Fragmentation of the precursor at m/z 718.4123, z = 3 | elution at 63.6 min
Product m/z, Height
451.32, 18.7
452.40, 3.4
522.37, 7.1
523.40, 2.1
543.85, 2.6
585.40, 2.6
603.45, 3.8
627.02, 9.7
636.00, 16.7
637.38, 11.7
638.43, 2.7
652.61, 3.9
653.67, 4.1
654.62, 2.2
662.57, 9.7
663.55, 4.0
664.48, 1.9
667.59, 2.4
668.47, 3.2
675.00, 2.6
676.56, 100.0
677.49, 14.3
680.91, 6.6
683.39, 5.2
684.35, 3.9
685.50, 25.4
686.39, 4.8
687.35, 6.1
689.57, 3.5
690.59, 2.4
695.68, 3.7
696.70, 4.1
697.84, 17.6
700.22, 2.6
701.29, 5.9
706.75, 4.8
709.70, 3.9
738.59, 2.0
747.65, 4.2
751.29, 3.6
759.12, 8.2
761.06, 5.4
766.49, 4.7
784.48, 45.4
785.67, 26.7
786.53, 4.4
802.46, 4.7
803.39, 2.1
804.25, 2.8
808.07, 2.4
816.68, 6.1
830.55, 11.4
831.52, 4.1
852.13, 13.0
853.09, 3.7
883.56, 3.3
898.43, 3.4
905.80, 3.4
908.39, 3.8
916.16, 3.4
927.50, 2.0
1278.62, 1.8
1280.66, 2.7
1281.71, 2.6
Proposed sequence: [+304.2071]-QVALNPQNTVFDAK[+304.2071], probability 99%
Chemical formula: C84[13C]14H159N21[15N]4O28
Monoisotopic mass: 2152.2137 Da
Precursor mass error: +0.6 ppm
Matched intensity: 65%
Bond coverage: 8 of 13
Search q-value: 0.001
Protein: Heat shock 70 kDa protein 1A (HSPA1A, P0DMV8)
Measured neutral mass: 2152.215 Da
Termini: one end was not made by the enzyme
Stretches of unproven order: Q1-A3, L4-N5, Q7-T9
Identified fragments: 451.32: y1, 452.40: y1 isotope, 522.37: y2, 523.40: y2 isotope, 603.45: b3, 627.02: b9-H2O++, 636.00: b9++, 637.38: y3, 638.43: y3 isotope, 662.57: y9++, 676.56: b10-H2O++, 685.50: b10++, 759.12: b11++, 766.49: y4-H2O, 784.48: y4, 785.67: y4 isotope, 830.55: b5, 831.52: b5 isotope, 852.13: b13++ or y13-H2O++, 883.56: y5, 927.50: b6

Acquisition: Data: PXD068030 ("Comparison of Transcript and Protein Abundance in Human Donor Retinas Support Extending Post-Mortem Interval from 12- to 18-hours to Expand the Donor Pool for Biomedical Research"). The sample was obtained from Homo sapiens. The sample: material: retina (macular punch inferior to fovea); mixed in multiplex: post-mortem interval 12 h and 18 h, 7 donors; fraction: high pH fraction 29% acetonitrile. Proteins were subjected to digestion with trypsin. How were the spectra acquired? On Orbitrap Eclipse, using CID. MS2 resolution: low (0.5 m/z tolerance).